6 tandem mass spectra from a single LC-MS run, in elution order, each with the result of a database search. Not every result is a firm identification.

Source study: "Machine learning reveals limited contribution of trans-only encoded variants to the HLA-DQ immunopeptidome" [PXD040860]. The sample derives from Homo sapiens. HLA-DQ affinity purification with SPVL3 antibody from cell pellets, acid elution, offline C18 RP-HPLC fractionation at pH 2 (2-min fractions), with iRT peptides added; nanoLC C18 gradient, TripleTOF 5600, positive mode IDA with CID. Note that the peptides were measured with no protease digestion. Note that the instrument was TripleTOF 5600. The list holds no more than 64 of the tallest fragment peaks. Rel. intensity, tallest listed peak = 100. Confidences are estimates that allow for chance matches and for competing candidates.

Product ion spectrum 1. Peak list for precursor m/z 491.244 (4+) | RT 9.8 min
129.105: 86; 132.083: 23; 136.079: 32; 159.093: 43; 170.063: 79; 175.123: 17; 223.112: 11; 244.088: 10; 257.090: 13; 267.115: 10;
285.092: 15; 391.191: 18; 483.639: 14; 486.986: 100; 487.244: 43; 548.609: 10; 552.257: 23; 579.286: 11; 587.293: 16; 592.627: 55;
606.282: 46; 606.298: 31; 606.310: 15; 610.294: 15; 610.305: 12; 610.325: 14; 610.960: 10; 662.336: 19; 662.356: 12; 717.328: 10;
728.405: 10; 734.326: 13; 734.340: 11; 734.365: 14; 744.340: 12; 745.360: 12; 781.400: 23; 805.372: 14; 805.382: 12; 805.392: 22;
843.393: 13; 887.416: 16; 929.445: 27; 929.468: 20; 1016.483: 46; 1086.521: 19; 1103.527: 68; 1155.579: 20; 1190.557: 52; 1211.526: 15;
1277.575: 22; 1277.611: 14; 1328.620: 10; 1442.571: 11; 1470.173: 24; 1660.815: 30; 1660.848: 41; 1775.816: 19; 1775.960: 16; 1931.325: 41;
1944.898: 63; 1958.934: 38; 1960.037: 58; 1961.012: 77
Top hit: WDQETRNVKAQSQTDR (0.90)
Matched intensity: 27%
Marked peaks: 486.986 is p-NH3++++, 592.627 is y(15)+++, 606.282 is y(5), 487.244 is p-NH3++++ iso1, 159.093 is Imm-W, 1660.848 is y(14), 606.298 is b(10)-NH3++, 1775.816 is y(15), 391.191 is y(3), 175.123 is y(1), 805.382 is y(7), 734.340 is y(6), 579.286 is b(9)++, 717.328 is y(6)-NH3

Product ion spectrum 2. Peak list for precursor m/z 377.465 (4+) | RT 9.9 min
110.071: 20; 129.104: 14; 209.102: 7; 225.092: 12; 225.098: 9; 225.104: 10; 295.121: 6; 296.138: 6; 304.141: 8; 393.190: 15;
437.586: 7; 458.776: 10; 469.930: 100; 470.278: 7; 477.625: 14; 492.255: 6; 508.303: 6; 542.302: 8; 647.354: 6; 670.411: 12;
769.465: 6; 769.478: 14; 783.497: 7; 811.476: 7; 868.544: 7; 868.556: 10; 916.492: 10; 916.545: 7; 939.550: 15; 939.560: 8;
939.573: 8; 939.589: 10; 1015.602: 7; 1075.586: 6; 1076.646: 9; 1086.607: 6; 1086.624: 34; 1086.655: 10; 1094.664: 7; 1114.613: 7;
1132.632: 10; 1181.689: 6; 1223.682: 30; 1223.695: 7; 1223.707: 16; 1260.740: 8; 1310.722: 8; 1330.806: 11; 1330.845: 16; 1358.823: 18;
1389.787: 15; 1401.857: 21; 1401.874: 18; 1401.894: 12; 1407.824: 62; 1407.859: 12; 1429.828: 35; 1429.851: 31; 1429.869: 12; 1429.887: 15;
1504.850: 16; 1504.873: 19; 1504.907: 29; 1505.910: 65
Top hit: VPSHAVVARTVGGKE (0.90)
Matched intensity: 35%
Marked peaks: 469.930 is y(14)+++, 1407.824 is y(14), 1086.624 is y(11), 1223.682 is y(12), 110.071 is Imm-H, 393.190 is int(PSHA), 1389.787 is y(14)-H2O, 458.776 is y(9)++, 1310.722 is y(13), 1015.602 is y(10), 916.545 is y(9), 437.586 is y(13)+++, 296.138 is int(SHA), 647.354 is y(13)-NH3++, 508.303 is y(10)++, 492.255 is b(5)

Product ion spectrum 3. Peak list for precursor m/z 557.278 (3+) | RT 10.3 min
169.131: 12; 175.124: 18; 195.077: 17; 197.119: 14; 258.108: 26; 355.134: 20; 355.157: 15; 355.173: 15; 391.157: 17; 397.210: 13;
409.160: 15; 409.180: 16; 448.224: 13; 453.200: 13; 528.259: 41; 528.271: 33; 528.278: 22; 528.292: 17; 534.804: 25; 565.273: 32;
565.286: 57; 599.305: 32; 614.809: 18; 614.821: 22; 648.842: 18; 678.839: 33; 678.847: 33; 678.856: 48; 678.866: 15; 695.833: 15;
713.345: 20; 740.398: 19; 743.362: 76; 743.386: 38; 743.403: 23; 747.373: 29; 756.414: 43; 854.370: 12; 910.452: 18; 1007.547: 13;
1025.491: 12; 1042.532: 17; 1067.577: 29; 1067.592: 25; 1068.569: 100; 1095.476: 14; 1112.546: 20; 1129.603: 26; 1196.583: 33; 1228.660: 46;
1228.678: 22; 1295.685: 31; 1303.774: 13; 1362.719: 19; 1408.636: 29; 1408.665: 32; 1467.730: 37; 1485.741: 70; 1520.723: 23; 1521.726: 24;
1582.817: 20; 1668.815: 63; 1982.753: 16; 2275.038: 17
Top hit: SPEQVPVRAEEARDS (0.85)
Matched intensity: 26%
Marked peaks: 743.362 is y(13)++, 1485.741 is y(13), 565.286 is y(10)++, 1228.660 is y(11), 1467.730 is y(13)-H2O, 678.847 is y(12)++, 528.271 is y(14)+++, 1129.603 is y(10), 614.821 is y(11)++, 1112.546 is y(10)-NH3, 1582.817 is y(14), 448.224 is y(4)

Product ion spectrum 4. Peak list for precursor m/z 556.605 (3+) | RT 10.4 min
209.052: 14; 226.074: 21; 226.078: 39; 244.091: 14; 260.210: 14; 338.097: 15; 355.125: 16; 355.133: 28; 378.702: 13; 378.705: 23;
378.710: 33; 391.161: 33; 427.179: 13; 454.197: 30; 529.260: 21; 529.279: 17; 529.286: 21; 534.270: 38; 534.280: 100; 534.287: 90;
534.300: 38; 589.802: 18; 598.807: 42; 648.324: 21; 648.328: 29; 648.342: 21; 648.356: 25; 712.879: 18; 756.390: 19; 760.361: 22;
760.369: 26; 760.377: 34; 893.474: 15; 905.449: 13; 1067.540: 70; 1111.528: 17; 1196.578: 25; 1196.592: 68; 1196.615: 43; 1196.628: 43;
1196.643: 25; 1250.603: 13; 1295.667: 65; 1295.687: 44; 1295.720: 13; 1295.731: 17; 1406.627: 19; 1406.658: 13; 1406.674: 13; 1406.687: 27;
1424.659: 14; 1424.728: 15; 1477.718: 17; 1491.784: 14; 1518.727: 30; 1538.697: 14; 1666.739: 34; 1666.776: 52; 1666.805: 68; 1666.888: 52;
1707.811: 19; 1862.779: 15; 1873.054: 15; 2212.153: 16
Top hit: ENEVEPVDARPAADR (0.99)
Matched intensity: 34%
Marked peaks: 534.280 is y(10)++, 1067.540 is y(10), 1196.592 is y(11), 1295.667 is y(12), 598.807 is y(11)++, 226.078 is b(2)-H2O, 378.710 is y(7)++, 454.197 is b(4)-H2O, 1406.687 is y(13)-H2O, 648.342 is y(12)++, 756.390 is y(7), 712.879 is y(13)++, 589.802 is y(11)-H2O++, 529.279 is y(5), 355.125 is b(3)-H2O, 1424.728 is y(13), 244.091 is b(2), 1538.697 is y(14)

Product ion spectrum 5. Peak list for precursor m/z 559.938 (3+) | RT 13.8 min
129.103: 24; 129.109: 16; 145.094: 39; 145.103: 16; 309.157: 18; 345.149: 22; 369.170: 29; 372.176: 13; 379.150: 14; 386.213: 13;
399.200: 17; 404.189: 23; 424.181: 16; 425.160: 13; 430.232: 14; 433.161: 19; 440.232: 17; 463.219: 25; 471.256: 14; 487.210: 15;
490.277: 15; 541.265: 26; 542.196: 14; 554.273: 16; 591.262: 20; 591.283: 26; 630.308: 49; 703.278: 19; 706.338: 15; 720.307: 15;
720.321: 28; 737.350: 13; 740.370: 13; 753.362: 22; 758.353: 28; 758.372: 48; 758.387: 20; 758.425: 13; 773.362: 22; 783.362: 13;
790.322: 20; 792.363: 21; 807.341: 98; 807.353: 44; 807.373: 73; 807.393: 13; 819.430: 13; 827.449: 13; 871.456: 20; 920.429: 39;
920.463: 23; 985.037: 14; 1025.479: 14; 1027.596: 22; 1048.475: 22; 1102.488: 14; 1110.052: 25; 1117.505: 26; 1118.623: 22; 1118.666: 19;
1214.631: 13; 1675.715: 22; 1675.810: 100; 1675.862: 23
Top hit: TAVDTAAQISEQKSND (0.90)
Matched intensity: 32%
Marked peaks: 630.308 is b(7), 758.372 is b(8), 807.353 is y(7), 920.429 is y(8), 145.094 is a(2), 720.321 is y(6), 591.283 is y(5), 541.265 is b(6)-H2O, 463.219 is y(4), 404.189 is y(7)++, 1048.475 is y(9), 753.362 is y(14)++, 871.456 is b(9), 790.322 is y(7)-NH3, 703.278 is y(6)-NH3, 554.273 is p-NH3+++, 1102.488 is y(10)-NH3, 740.370 is b(8)-H2O

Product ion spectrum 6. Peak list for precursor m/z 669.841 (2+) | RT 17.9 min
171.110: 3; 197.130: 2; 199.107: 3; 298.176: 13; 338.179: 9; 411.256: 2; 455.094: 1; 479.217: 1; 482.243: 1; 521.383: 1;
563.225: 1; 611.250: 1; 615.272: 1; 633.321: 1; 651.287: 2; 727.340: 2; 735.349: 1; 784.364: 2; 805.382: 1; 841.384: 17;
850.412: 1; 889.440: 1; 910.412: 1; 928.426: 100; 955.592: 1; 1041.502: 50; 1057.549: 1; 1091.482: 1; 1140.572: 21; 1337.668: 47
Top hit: no reliable match